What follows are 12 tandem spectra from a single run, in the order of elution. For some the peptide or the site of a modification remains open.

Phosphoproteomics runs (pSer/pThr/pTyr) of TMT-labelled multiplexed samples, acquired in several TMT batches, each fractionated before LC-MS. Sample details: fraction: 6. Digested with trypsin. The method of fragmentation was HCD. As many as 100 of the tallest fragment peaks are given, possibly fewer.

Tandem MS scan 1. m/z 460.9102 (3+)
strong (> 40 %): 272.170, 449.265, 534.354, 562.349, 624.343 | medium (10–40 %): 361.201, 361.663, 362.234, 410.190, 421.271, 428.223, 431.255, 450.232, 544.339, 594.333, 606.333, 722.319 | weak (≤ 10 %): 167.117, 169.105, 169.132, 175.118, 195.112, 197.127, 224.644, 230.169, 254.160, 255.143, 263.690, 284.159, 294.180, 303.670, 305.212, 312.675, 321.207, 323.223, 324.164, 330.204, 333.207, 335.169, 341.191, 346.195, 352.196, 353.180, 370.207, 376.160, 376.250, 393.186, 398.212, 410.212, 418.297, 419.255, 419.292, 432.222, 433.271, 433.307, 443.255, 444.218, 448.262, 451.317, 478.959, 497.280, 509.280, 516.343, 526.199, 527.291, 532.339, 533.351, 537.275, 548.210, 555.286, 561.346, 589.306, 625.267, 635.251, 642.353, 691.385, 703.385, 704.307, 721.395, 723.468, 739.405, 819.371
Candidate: [+304.2071]-GSLPPVSS[+79.9663]PR
How sure: good, 95%
Lower-ranked matches: none
Mass error: -3.4 ppm
Ions assigned: int. PP-CO 167.117 | int. PV-CO 169.132 | y1 175.118 | int. PP 195.112 | int. PV 197.127 | y2-H2O 254.160 | y2-NH3 255.143 | y2 272.170 | int. PVS 284.159 | int. PPV 294.180 | whole tag 305.212 | y6-H3PO4++ 312.675 | y3-H3PO4 341.191 | y7-H3PO4++ 361.201 | y6++ 361.663 | b1 362.234 | y7++ 410.190 | a2 421.271 | y4-H3PO4 428.223 | b2-H2O 431.255 | b2 449.265 | y4 526.199 | y5-H3PO4 527.291 | a3 534.354 | b3-H2O 544.339 | int. PPVSS[+79.9663] 548.210 | b3 562.349 | y6-H3PO4 624.343 | y5 625.267 | y6-H2O 704.307 | y7-H3PO4 721.395 | y6 722.319 | y7 819.371

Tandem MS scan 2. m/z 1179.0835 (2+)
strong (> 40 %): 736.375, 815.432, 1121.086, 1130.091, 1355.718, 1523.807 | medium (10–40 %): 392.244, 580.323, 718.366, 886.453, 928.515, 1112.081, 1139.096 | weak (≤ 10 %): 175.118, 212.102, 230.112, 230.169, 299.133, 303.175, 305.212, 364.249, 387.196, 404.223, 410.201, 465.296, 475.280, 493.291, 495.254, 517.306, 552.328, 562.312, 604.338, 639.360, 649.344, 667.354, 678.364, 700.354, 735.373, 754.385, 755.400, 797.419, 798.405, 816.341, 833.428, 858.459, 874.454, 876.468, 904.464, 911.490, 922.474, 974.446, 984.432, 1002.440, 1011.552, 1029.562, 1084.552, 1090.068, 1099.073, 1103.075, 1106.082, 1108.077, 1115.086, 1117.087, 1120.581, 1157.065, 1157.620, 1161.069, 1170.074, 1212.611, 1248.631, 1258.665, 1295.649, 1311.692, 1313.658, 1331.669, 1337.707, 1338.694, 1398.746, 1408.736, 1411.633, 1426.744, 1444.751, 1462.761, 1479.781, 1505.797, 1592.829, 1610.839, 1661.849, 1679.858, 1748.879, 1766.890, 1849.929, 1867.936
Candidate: unidentified

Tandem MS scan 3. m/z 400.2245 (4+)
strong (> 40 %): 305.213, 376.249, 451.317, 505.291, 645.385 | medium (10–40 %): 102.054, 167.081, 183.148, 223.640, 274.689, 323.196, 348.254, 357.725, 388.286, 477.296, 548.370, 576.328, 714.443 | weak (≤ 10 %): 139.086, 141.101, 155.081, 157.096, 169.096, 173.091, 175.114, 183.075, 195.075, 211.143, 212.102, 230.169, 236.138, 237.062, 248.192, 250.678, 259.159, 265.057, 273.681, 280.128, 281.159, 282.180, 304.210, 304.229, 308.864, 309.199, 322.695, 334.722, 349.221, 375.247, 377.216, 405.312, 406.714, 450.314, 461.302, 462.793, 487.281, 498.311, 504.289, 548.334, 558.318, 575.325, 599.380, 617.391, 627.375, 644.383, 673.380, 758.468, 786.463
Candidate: [+304.2071]-AEAPLPS[+79.9663]PK[+304.2071]
How sure: firm, 99%
Lower-ranked matches: none
Mass error: -5.3 ppm
Ions assigned: imm. E 102.054 | int. AP-CO 141.101 | int. AP 169.096 | int. PL-CO 183.148 | int. PL 211.143 | int. PS[+79.9663]-CO 237.062 | int. PS[+79.9663] 265.057 | y2++ 274.689 | int. APL 282.180 | whole tag 305.213 | y3-H3PO4++ 309.199 | a1 348.254 | y4-H3PO4++ 357.725 | b1 376.249 | y4++ 406.714 | y1 451.317 | y6-H3PO4++ 462.793 | a2 477.296 | b2-H2O 487.281 | y7-H3PO4++ 498.311 | b2 505.291 | a3 548.334 | y2 548.370 | b3-H2O 558.318 | b3 576.328 | y3-H3PO4 617.391 | a4 645.385 | b4 673.380 | y4-H3PO4 714.443 | a5 758.468 | b5 786.463

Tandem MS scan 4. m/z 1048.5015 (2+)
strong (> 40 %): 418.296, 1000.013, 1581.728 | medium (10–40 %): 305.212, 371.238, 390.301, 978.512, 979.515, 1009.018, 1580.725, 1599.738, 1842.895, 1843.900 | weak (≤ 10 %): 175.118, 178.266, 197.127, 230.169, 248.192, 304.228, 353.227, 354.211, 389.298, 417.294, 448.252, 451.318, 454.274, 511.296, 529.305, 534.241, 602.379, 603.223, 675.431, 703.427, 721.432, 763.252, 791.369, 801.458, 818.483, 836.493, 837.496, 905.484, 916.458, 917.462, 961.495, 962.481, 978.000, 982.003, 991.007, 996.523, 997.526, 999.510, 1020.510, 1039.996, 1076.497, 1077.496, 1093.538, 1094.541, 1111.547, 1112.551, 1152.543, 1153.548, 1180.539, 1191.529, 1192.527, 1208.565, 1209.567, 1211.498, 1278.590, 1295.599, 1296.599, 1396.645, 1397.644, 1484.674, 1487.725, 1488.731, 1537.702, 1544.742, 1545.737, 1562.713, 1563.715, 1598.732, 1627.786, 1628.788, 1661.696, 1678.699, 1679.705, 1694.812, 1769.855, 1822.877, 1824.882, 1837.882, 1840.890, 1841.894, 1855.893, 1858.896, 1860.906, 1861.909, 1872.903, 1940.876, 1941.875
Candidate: [+304.2071]-LPSTSDDC[+57.0215]PPIGT[+79.9663]PVR
How sure: firm, 99%
Lower-ranked matches: none
Mass error: -4.6 ppm
Ions assigned: y1 175.118 | whole tag 305.212 | y3-H2O 353.227 | y3-NH3 354.211 | y3 371.238 | a1 390.301 | b1 418.296 | y4-H3PO4 454.274 | y5-H3PO4 511.296 | y4-H2O 534.241 | b3 602.379 | int. PSTSDD 603.223 | a4 675.431 | b4 703.427 | y7-H3PO4 721.432 | y8-H3PO4 818.483 | b6 905.484 | y8 916.458 | y8 M+1 917.462 | y9-H3PO4 978.512 | y9-H3PO4 M+1 979.515 | prec-H3PO4++ 999.510 | b7 1020.510 | y9 1076.497 | y9 M+1 1077.496 | y10-H3PO4 1093.538 | y10-H3PO4 M+1 1094.541 | a8 1152.543 | a8 M+1 1153.548 | b8 1180.539 | y11-H3PO4 1208.565 | y11-H3PO4 M+1 1209.567 | y12-H3PO4 1295.599 | y13-H3PO4 1396.645 | b11 1487.725 | b12 1544.742 | b12 M+1 1545.737 | y15-H3PO4 1580.725 | b13-H3PO4 1627.786 | y15 1678.699

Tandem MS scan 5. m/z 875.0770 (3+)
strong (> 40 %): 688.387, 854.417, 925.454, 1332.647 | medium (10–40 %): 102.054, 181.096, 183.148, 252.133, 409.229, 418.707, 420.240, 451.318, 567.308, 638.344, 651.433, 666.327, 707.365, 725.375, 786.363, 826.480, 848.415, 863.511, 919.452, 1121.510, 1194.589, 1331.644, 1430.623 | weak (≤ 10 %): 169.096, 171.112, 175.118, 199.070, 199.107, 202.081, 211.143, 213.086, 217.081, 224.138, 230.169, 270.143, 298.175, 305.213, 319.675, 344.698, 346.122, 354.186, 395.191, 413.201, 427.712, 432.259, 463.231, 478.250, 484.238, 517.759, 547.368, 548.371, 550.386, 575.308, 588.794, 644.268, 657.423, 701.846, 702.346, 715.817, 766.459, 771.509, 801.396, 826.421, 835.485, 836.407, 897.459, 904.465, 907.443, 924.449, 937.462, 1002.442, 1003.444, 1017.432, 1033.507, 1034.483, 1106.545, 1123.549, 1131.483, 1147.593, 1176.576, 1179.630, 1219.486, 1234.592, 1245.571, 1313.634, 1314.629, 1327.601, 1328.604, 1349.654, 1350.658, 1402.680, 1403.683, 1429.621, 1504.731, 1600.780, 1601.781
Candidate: [+304.2071]-DFASEAPTAPLSDAC[+57.0215]PLS[+79.9663]PHR
How sure: firm, 99%
Lower-ranked matches: none
Mass error: -0.7 ppm
Ions assigned: imm. E 102.054 | int. AP 169.096 | int. PT-CO 171.112 | y1 175.118 | int. PT-H2O 181.096 | int. PL-CO 183.148 | int. SE-H2O 199.070 | int. PT 199.107 | int. PL 211.143 | int. SE 217.081 | int. APT-H2O 252.133 | int. APT 270.143 | int. PLS 298.175 | whole tag 305.213 | y6-H3PO4++ 344.698 | y3 409.229 | int. PLSD 413.201 | b1 420.240 | y4-H3PO4 478.250 | int. PLSDA 484.238 | b2 567.308 | b3 638.344 | int. PLSDAC[+57.0215] 644.268 | y12-H3PO4++ 666.327 | y6-H3PO4 688.387 | y13-H3PO4++ 701.846 | y13-H3PO4++ M+1 702.346 | b4-H2O 707.365 | b4 725.375 | y6 786.363 | a5 826.421 | b5-H2O 836.407 | y7-H3PO4 848.415 | b5 854.417 | a6 897.459 | b6-H2O 907.443 | y8-H3PO4 919.452 | b6 925.454 | y8 1017.432 | y9-H3PO4 1034.483 | y10-H3PO4 1121.510 | b8 1123.549 | b9-H2O 1176.576 | b9 1194.589 | y10 1219.486 | y11-H3PO4 1234.592 | y12-H3PO4 1331.644 | y12-H3PO4 M+1 1332.647 | y13-H3PO4 1402.680 | y13-H3PO4 M+1 1403.683 | y12 1429.621 | y12 M+1 1430.623 | y15-H3PO4 1600.780 | y15-H3PO4 M+1 1601.781

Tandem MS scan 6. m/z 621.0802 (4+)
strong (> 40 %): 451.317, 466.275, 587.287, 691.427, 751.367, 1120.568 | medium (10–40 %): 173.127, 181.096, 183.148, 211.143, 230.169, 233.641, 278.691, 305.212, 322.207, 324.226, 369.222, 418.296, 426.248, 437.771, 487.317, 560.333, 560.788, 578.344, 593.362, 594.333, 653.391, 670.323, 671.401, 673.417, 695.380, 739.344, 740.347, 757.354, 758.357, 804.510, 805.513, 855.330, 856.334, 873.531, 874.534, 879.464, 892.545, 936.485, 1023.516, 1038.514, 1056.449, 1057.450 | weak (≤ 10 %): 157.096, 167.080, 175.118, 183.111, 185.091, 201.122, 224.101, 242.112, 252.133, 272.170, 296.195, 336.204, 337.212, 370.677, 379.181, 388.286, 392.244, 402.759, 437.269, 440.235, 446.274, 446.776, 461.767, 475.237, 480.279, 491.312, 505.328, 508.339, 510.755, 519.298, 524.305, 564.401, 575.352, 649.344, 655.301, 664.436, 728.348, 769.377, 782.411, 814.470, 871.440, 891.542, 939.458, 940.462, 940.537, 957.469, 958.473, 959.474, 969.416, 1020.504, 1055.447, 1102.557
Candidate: [+304.2071]-LS[+79.9663]PSPTAPILPSGPSTQPPPR
How sure: fair, 75%
Lower-ranked matches: [+304.2071]-LSPS[+79.9663]PTAPILPSGPSTQPPPR, speculative, 20%
Localization is not certain.
Ions assigned (first sequence): y1 175.118 | int. PSG-H2O 224.101 | y4++ 233.641 | int. PSG 242.112 | y2 272.170 | whole tag 305.212 | int. PIL 324.226 | y3 369.222 | b1 418.296 | y8++ 440.235 | y4 466.275 | int. PTAPI 480.279 | b2-H3PO4 487.317 | y11++ 560.788 | int. PTAPIL 593.362 | y5 594.333 | b4-H3PO4 671.401 | y6 695.380 | b4-H2O 751.367 | b4 769.377 | y7 782.411 | y8 879.464 | y9 936.485 | b7-H3PO4 940.537 | b7-H2O 1020.504 | y10 1023.516 | b7 1038.514 | y11-H2O 1102.557 | y11 1120.568

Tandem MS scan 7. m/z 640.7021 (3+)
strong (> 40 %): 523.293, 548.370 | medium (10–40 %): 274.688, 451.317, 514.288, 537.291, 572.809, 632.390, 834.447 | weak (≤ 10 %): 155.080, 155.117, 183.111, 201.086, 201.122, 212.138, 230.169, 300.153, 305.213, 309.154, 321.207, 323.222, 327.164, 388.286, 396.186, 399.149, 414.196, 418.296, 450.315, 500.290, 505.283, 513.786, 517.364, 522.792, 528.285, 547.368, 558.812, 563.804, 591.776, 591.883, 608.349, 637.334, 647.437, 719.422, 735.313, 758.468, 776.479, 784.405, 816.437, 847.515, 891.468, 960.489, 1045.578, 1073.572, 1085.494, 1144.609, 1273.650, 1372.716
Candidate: [+304.2071]-LVDSDGS[-18.0106]LAEVPK[+304.2071]
How sure: good, 90%
Lower-ranked matches: none
Mass error: -0.8 ppm
Ions assigned: int. S[-18.0106]L-CO 155.117 | int. S[-18.0106]L 183.111 | int. AE 201.086 | y2++ 274.688 | int. AEV 300.153 | whole tag 305.213 | b1 418.296 | y1 451.317 | b2 517.364 | y2 548.370 | b3 632.390 | y3 647.437 | b4 719.422 | y4-H2O 758.468 | y4 776.479 | b5-H2O 816.437 | b5 834.447 | y5 847.515 | b6 891.468 | b7 960.489 | a8 1045.578 | b8 1073.572 | b9 1144.609 | b10 1273.650 | b11 1372.716

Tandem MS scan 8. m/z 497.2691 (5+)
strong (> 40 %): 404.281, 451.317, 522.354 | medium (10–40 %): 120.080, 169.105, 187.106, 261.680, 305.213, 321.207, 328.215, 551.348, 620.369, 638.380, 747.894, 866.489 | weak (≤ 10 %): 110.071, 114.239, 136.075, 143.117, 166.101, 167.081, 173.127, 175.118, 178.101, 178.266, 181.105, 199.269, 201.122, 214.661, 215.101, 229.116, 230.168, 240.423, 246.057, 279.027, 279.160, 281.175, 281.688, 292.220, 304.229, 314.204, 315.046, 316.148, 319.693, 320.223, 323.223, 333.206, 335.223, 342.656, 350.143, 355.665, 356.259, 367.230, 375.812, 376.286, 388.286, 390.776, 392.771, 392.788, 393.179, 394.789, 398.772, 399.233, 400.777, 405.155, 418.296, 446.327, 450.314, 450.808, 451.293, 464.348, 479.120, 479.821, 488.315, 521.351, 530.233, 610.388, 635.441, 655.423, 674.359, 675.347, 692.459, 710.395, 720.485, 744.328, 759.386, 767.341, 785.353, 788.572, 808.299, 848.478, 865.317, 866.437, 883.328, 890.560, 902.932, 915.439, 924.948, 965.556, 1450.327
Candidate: [+304.2071]-VFSLDVPDHPT[+79.9663]PTGLAK[+304.2071]
How sure: firm, 99%
Lower-ranked matches: none
Mass error: -3.0 ppm
Ions assigned: imm. H 110.071 | imm. F 120.080 | int. SL-CO 173.127 | int. DV-CO 187.106 | int. SL 201.122 | int. DV 215.101 | int. LD 229.116 | y2++ 261.680 | whole tag 305.213 | int. SLD 316.148 | int. PDH 350.143 | a1 376.286 | b1 404.281 | y1 451.317 | y2 522.354 | b2 551.348 | a3 610.388 | b3-H2O 620.369 | y3 635.441 | b3 638.380 | y4 692.459 | y11-H3PO4++ 710.395 | b11-H3PO4++ 747.894 | y11++ 759.386 | b5-H2O 848.478 | y13++ 866.437 | b5 866.489 | y6 890.560 | b14-H2O++ 915.439 | b6 965.556

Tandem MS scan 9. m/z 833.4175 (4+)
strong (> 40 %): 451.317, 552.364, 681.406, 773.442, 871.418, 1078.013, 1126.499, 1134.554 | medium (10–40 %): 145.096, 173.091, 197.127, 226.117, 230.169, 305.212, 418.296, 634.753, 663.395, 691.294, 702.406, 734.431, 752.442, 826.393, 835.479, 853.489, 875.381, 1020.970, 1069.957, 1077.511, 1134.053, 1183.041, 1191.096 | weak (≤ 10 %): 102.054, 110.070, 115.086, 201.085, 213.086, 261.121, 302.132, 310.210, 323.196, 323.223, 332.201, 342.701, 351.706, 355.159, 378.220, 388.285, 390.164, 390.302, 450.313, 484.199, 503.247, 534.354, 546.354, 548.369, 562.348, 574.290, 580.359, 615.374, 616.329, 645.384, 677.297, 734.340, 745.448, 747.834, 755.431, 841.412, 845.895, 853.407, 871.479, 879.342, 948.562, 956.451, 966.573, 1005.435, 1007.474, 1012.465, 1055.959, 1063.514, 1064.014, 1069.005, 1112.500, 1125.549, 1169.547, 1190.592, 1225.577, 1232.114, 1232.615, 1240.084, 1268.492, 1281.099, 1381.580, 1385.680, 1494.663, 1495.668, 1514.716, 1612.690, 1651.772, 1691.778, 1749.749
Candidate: [+304.2071]-IQS[+79.9663]SAPQEEEEHPYELLLTAETK[+304.2071]
How sure: good, 90%
Lower-ranked matches: [+304.2071]-IQSS[+79.9663]APQEEEEHPYELLLTAETK[+304.2071], speculative, 10%
Localization is not certain.
Mass error: -4.7 ppm
Ions assigned (first sequence): imm. E 102.054 | imm. H 110.070 | int. TA-CO 145.096 | int. TA 173.091 | int. AE 201.085 | int. PQ 226.117 | int. PY 261.121 | int. TAE 302.132 | whole tag 305.212 | y3-H2O++ 332.201 | int. PQE 355.159 | int. PYE 390.164 | a1 390.302 | b1 418.296 | y1 451.317 | int. PQEE 484.199 | int. PYEL 503.247 | y2-H2O 534.354 | b2 546.354 | y2 552.364 | b3-H3PO4 615.374 | int. PYELL 616.329 | y3-H2O 663.395 | y3 681.406 | b4-H3PO4 702.406 | y4-H2O 734.431 | y4 752.442 | b5-H3PO4 773.442 | b12-H3PO4++ 826.393 | y5-H2O 835.479 | b5-H2O 853.407 | y5 853.489 | b5 871.418 | b12++ 875.381 | y6-H2O 948.562 | b14-H3PO4++ 956.451 | y6 966.573 | b14++ 1005.435 | b15-H3PO4++ 1020.970 | b15++ 1069.957 | b16-H3PO4++ 1077.511 | b16-H3PO4++ M+1 1078.013 | b16++ 1126.499 | b17-H3PO4++ 1134.053 | b17-H3PO4++ M+1 1134.554 | b17++ 1183.041 | b18-H3PO4++ 1190.592 | b18-H3PO4++ M+1 1191.096 | b8 1225.577 | b19-H2O++ 1281.099 | b10-H3PO4 1385.680 | b11-H3PO4 1514.716 | b11 1612.690 | b12-H3PO4 1651.772 | b12 1749.749

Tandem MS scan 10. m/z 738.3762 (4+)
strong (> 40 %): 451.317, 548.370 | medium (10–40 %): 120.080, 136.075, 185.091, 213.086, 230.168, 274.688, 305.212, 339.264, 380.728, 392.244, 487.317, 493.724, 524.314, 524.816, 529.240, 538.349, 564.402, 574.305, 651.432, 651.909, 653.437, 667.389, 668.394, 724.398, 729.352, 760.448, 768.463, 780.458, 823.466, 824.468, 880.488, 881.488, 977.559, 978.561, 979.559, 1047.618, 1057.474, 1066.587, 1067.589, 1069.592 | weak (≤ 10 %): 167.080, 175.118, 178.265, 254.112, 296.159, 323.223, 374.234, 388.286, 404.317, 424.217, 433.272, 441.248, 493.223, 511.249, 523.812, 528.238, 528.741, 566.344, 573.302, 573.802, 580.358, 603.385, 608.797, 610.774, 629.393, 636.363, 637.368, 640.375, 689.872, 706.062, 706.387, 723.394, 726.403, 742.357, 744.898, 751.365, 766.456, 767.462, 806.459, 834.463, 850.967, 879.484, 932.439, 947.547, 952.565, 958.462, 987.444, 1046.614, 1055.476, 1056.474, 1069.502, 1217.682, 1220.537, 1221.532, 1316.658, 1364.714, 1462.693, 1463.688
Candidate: [+304.2071]-SLPS[+79.9663]YLNGVM[+15.9949]PPTQSFAPDPK[+304.2071]
How sure: tentative, 50%
Lower-ranked matches: [+304.2071]-S[+79.9663]LPSYLNGVM[+15.9949]PPTQSFAPDPK[+304.2071], speculative, 30%; another sequence or form, speculative, 20%
Localization is not certain.
Ions assigned (first sequence): imm. F 120.080 | imm. Y 136.075 | y2++ 274.688 | int. PPT 296.159 | whole tag 305.212 | y4++ 380.728 | b1 392.244 | int. PPTQ 424.217 | y1 451.317 | b2-H2O 487.317 | int. PPTQS 511.249 | y2 548.370 | y11++ 744.898 | b4-H2O 751.365 | y4 760.448 | b5-H3PO4 834.463 | b5 932.439 | b6-H3PO4 947.547 | y6 978.561 | b9-H3PO4 1217.682 | b10-H3PO4 1364.714 | b10 1462.693 | b10 M+1 1463.688

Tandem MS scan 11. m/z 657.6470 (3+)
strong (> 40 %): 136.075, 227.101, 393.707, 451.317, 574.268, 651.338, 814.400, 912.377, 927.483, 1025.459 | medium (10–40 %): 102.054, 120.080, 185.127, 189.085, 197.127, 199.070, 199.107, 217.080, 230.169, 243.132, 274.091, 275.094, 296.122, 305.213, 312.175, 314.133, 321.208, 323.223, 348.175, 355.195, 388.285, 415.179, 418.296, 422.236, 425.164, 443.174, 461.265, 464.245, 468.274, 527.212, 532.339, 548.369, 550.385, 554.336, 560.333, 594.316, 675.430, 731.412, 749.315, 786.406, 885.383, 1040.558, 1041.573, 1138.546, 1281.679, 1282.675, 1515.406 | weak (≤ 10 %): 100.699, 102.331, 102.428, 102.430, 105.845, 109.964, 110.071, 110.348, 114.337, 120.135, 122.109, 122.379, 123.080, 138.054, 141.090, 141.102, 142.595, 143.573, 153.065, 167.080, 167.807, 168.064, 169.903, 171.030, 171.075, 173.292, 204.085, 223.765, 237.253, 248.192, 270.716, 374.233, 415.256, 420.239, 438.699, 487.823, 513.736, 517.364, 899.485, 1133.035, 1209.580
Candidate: [+304.2071]-YGS[+79.9663]GYLLASTPESEL
How sure: firm, 98%
Lower-ranked matches: none
Mass error: -2.8 ppm
Ions assigned: imm. E 102.054 | imm. Y 136.075 | y2-H2O 243.132 | int. PES-H2O 296.122 | whole tag 305.213 | int. PES 314.133 | y3 348.175 | int. STPE 415.179 | int. PESE 443.174 | b1 468.274 | y5 574.268 | b3-H3PO4 594.316 | b4-H3PO4 651.338 | b4 749.315 | b5-H3PO4 814.400 | b5 912.377 | b6-H3PO4 927.483 | b6 1025.459 | b7-H3PO4 1040.558 | b7 1138.546 | b8 1209.580

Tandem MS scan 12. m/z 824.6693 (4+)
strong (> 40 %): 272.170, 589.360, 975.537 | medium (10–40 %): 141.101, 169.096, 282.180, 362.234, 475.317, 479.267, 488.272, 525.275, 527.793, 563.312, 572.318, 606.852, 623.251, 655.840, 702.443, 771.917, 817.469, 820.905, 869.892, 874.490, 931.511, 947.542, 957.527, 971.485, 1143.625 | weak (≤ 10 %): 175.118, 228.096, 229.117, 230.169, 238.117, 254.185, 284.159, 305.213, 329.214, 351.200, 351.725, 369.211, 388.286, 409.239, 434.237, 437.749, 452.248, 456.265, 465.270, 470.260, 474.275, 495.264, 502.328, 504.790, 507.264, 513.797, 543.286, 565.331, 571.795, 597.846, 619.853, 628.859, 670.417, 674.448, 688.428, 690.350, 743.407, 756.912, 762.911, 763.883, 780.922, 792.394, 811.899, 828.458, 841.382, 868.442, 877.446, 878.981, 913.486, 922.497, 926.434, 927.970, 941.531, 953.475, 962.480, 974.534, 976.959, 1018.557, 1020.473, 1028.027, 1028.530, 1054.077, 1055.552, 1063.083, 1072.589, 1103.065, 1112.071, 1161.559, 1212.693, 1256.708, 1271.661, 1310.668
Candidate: [+304.2071]-GLNLDGTPALSTLGGFS[+79.9663]PASK[+304.2071]PSS[+79.9663]PR
How sure: good, 90%
Lower-ranked matches: [+304.2071]-GLNLDGTPALSTLGGFS[+79.9663]PASK[+304.2071]PS[+79.9663]SPR, speculative, 5%
Localization is not certain.
Mass error: -2.0 ppm
Ions assigned (first sequence): int. PA-CO 141.101 | int. PA 169.096 | y1 175.118 | int. LD 229.117 | y2 272.170 | int. PAL 282.180 | whole tag 305.213 | b1 362.234 | int. PALS 369.211 | int. PALST 470.260 | b2 475.317 | y5-H3PO4 525.275 | y7++ 571.795 | b3 589.360 | y9-H3PO4++ 606.852 | y5 623.251 | y9++ 655.840 | a4 674.448 | int. PASK[+304.2071] 688.428 | y10-H3PO4++ 690.350 | b4 702.443 | y11-H3PO4++ 763.883 | y12-H3PO4++ 792.394 | b5 817.469 | y13-H3PO4++ 820.905 | y12++ 841.382 | y13++ 869.892 | b6 874.490 | y14-H3PO4++ 877.446 | y14++ 926.434 | y15-H3PO4++ 927.970 | a7 947.542 | b7-H2O 957.527 | y16-H3PO4++ 971.485 | b7 975.537 | y15++ 976.959 | y16++ 1020.473 | y17-H3PO4++ 1028.027 | y17-H3PO4++ M+1 1028.530 | y6 1055.552 | b8 1072.589 | y19-H3PO4++ 1112.071 | b9 1143.625 | y9-H3PO4 1212.693 | b10 1256.708 | y9 1310.668